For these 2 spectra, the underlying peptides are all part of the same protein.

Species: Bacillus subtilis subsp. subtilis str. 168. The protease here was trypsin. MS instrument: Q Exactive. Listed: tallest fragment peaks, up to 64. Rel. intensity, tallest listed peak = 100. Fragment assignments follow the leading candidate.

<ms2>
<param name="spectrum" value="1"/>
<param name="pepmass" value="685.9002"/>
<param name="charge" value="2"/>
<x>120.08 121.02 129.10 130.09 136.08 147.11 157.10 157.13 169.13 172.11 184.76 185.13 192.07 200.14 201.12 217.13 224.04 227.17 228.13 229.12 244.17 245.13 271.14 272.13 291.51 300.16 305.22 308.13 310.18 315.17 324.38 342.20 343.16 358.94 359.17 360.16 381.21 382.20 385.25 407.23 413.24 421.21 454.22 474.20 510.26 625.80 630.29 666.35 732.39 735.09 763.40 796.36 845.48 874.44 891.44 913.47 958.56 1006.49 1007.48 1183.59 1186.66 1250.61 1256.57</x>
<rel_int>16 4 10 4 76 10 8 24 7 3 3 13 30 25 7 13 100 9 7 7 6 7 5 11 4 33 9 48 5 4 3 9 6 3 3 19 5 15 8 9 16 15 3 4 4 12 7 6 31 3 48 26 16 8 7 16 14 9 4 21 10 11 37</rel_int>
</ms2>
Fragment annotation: 129.10 y1-H2O+, 130.09 y1-NH3+, 136.08 imm(Y), 147.11 y1+, 157.13 a2+, 185.13 b2+, 244.17 y2+, 300.16 b3+, 342.20 internal-LDI, 385.25 a4+, 407.23 y3+, 413.24 b4+, 732.39 y6+, 845.48 y7+, 958.56 y8+
Suggested sequence: ALDILLPVEYPK, confident

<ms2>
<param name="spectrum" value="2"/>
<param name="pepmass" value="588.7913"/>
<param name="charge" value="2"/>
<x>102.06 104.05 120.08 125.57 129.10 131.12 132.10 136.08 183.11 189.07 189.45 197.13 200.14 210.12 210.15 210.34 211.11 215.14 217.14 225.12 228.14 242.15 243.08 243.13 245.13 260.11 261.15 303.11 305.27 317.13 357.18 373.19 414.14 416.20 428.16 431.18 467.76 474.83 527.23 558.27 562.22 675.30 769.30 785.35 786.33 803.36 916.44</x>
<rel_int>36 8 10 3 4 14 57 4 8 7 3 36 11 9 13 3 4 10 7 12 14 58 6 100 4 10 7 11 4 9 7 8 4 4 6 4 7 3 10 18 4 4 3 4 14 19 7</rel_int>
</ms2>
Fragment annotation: 102.06 imm(E), 104.05 imm(M), 132.10 y1+, 189.07 internal-GM, 200.14 internal-NL-CO, 225.12 b2-NH3+, 228.14 internal-NL, 242.15 b2+, 243.13 y2-H2O+, 260.11 internal-QM, 261.15 y2+, 303.11 internal-GMN, 317.13 internal-MQG, 357.18 internal-NLE, 373.19 b3+, 416.20 internal-GMNL, 558.27 b5+, 785.35 b7-H2O+, 786.33 b7-NH3+, 803.36 b7+, 916.44 b8+
Suggested sequence: LQMQGMNLEL, confident

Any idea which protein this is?
Trigger factor (tig, P80698).

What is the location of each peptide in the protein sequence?
ALDILLPVEYPK (67-78), LQMQGMNLEL (324-333).

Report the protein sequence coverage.
Coverage = 22/424 residues = 5%.